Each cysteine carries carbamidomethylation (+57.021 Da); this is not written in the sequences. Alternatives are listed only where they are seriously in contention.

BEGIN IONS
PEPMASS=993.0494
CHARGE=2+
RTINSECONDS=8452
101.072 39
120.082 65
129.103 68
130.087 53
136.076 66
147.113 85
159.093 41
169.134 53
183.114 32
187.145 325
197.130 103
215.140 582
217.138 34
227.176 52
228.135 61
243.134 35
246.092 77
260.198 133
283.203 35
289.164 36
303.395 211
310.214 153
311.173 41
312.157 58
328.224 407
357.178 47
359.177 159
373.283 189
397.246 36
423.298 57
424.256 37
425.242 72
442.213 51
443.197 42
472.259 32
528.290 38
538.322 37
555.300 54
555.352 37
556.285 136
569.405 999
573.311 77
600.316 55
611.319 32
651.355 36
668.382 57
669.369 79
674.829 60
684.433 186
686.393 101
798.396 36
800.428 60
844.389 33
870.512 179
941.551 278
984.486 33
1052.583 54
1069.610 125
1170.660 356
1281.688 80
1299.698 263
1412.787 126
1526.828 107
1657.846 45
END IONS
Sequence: TLLMNLETQAWDPVLLK 0.99
Formula: C91H149N21O26S
Calculated monoisotopic mass: 1984.0703 Da
Explained intensity: 83%
Taxon: Drosophila melanogaster
Observed mass: 1984.084 Da
Fragment matches: 569.41 y5, 215.14 b2, 328.22 b3, 1170.66 y10, 187.15 a2, 941.55 y8, 1299.70 y11, 373.28 y3, 684.43 y6, 870.51 y7, 359.18 int LMN, 310.21 b3-H2O, 556.29 b5-NH3, 260.20 y2, 1412.79 y12, 1069.61 y9, 1526.83 y13, 197.13 b2-H2O, 686.39 b6, 147.11 y1, 1281.69 y11-H2O, 669.37 b6-NH3, 573.31 b5, 246.09 int MN, 425.24 int DPVL, 129.10 y1-H2O, 228.14 int NL, 312.16 int DPV, 423.30 int PVLL, 668.38 b6-H2O, 555.30 b5-H2O, 1052.58 y9-NH3, 130.09 y1-NH3, 227.18 int LL, 357.18 int NLE, 159.09 imm(W), 101.07 imm(Q), 243.13 int LE, 472.26 int LLMN

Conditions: Origin (species): Drosophila melanogaster. The enzyme used for digestion was trypsin. Frag. method: HCD.